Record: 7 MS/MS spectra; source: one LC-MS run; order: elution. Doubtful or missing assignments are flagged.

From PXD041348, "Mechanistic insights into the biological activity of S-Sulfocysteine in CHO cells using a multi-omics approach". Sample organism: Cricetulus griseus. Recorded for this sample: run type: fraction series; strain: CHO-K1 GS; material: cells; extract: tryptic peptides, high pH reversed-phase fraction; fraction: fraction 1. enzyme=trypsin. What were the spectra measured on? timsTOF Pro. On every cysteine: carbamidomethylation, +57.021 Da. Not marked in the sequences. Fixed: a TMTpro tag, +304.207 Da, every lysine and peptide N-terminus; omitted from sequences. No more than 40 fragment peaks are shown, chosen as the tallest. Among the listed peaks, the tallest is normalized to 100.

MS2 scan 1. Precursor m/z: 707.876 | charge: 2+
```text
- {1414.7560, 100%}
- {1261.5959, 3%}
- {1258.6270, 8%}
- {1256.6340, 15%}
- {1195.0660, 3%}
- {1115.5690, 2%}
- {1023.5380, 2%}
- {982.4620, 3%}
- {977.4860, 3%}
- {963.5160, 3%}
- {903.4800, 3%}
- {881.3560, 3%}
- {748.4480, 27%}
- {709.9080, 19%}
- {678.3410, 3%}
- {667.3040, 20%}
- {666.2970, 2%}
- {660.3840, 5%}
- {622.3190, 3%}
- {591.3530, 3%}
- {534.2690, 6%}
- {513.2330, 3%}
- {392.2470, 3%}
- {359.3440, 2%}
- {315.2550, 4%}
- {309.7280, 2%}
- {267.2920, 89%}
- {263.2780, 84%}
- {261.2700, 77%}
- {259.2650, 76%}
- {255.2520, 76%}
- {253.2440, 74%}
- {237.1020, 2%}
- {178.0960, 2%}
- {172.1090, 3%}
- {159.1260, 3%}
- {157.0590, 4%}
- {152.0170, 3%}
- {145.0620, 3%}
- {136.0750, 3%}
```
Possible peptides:
- SCDPAEK	fairly high
Chemical formula: C47[13C]14H101N11[15N]4O20S; Matched intensity: 21%; Residues the ladder does not order: C2-D3, P4-K7
Assignments:
392.2470	b1
534.2690	b2-H2O
667.3040	b3
748.4480	y4
1414.7560	p

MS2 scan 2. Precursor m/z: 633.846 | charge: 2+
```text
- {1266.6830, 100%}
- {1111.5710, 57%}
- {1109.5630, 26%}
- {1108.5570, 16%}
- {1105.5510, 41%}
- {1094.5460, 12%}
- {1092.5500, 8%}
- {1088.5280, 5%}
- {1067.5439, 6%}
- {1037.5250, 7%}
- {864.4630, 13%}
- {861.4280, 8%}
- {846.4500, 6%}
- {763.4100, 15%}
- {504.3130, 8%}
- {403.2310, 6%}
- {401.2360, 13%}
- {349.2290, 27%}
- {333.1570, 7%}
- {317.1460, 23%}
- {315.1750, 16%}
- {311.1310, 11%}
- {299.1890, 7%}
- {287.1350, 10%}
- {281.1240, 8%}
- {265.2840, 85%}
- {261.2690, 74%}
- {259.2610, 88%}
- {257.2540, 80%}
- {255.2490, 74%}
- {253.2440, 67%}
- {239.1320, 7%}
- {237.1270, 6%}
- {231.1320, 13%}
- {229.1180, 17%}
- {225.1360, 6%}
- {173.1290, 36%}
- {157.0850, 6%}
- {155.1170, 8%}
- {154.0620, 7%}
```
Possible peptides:
- TVEETVER	fairly high
Chemical formula: C47[13C]7H92N12[15N]2O20; Matched intensity: 15%; Residues the ladder does not order: V2-E4, V6-R8
Assignments:
287.1350	y2-NH3
403.2310	y3
763.4100	b4
846.4500	b5-H2O
861.4280	y7
864.4630	b5
1266.6830	p

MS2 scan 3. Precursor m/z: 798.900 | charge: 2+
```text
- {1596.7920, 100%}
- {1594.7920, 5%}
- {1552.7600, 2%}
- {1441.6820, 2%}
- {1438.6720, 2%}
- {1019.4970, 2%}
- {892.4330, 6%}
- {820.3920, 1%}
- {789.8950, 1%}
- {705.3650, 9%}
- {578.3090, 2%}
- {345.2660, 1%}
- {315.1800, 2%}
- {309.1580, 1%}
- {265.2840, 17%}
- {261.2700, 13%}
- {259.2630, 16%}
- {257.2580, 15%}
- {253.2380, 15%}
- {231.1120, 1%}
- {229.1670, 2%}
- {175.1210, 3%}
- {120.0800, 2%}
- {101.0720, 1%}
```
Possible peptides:
- ASDAQDGPQTFR	fairly high
Chemical formula: C61[13C]7H106N18[15N]2O24; Matched intensity: 57%; Residues the ladder does not order: A1-D3, A4-Q5, G7-F11
Assignments:
101.0720	imm(Q)
120.0800	imm(F)
175.1210	y1
578.3090	b3
705.3650	y6
789.8950	p-H2O^2+
820.3920	y7
892.4330	b6
1019.4970	y9
1596.7920	p

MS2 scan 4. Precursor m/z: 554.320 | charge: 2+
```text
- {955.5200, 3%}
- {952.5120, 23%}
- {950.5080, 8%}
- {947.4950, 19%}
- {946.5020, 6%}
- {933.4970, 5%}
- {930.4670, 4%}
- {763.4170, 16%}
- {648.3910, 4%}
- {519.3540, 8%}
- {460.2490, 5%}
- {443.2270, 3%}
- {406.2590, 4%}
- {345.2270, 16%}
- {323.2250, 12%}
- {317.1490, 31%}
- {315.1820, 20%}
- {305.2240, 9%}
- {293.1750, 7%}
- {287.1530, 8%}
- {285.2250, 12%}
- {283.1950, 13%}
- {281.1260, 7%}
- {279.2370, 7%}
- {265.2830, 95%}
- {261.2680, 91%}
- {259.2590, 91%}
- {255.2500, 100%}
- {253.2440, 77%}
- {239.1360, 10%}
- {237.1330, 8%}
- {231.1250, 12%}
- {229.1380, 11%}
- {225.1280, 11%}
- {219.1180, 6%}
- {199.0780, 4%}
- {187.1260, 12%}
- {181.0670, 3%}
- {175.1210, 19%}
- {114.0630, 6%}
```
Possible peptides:
- TLEDVAR	fairly high
Chemical formula: C41[13C]7H83N11[15N]2O16; Matched intensity: 9%; Residues the ladder does not order: V5-A6
Assignments:
175.1210	y1
345.2270	y3
406.2590	b1
443.2270	y4-NH3
460.2490	y4
519.3540	b2
648.3910	b3
763.4170	b4

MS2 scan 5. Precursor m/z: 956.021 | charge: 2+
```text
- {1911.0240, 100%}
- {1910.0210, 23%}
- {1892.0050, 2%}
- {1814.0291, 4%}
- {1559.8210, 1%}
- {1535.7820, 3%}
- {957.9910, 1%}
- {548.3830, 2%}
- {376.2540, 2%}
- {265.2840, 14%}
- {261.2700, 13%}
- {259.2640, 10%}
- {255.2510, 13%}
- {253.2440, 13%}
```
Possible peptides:
- APGVEESTAQEGK	low
Assignments:
376.2540	b1
1535.7820	y12
1911.0240	p

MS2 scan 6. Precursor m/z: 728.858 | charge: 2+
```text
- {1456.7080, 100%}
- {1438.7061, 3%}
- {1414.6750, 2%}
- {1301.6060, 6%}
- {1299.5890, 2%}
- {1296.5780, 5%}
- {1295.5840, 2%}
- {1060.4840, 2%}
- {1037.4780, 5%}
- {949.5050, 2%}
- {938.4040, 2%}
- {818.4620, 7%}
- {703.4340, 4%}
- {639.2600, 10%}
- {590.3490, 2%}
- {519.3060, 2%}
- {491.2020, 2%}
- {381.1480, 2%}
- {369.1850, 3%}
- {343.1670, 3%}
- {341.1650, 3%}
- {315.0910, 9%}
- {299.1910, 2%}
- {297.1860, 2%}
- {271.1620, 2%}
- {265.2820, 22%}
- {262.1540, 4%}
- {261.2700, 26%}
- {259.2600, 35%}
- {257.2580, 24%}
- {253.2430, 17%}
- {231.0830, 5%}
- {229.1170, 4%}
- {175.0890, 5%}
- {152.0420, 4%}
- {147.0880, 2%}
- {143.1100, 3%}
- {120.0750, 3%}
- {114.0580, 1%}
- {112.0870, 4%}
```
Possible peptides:
- DVAIDMMDSR	fairly high
Chemical formula: C53[13C]7H102N14[15N]2O21S2; Matched intensity: 42%; Residues the ladder does not order: M7-D8, S9-R10
Assignments:
112.0870	imm(R-NH3)
262.1540	y2
519.3060	b2
590.3490	b3
639.2600	y5
703.4340	b4
818.4620	b5
938.4040	y8
949.5050	b6
1037.4780	y9
1456.7080	p

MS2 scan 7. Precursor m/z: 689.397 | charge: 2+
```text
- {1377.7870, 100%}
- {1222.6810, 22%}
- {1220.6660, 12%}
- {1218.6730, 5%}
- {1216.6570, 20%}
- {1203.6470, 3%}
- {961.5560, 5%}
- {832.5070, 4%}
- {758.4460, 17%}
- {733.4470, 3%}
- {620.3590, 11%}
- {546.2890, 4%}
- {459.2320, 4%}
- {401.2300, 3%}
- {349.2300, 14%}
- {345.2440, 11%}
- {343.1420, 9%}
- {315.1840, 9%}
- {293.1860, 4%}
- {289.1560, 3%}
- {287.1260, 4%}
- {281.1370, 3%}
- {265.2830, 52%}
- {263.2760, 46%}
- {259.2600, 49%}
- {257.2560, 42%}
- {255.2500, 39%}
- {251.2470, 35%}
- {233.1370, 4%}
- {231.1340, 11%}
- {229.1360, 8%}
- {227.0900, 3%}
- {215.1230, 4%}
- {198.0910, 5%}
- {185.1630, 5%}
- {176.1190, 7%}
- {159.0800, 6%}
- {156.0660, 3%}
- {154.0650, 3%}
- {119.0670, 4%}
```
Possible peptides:
- TVDLVELER	fairly high
Chemical formula: C54[13C]7H105N13[15N]2O20; Matched intensity: 24%; Residues the ladder does not order: T1-D3, L7-R9
Assignments:
546.2890	y4
620.3590	b3
733.4470	b4
758.4460	y6
832.5070	b5
961.5560	b6
1377.7870	p